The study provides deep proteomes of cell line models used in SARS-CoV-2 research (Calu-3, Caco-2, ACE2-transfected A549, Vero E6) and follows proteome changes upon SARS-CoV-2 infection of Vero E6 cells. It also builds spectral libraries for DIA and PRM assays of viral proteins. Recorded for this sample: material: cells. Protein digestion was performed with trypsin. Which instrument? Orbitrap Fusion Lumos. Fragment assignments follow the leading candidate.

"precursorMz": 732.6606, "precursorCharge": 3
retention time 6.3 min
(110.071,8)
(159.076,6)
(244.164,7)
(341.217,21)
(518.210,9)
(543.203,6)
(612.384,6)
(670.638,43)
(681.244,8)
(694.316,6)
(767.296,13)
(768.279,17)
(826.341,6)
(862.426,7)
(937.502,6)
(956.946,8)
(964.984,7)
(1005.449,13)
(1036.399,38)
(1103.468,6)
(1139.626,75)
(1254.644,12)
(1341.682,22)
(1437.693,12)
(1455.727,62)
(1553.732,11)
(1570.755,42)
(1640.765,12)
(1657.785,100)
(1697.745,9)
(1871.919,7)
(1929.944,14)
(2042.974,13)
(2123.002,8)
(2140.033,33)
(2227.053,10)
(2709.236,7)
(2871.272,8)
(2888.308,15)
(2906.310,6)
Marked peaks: Imm-H 110.071; a2 159.076; y2 244.164; y3 341.217; y18+++ 670.638; y19+++ 694.316; y17++ 956.946; y18++ 1005.449
Assignment: DAPVDHLGTEHC[+57.0215]YDSSAPPK - 0.60
Probably co-isolated: QSSEEHSPNGLTSDNSDGQGERPLNLR, 4+, precursor 731.84. Ions: y5 612.384; y10 1139.626; y12 1341.682; y13 1455.727; y14 1570.755; y15 1657.785; y17 1871.919; y19 2042.974; y20 2140.033; y25 2709.236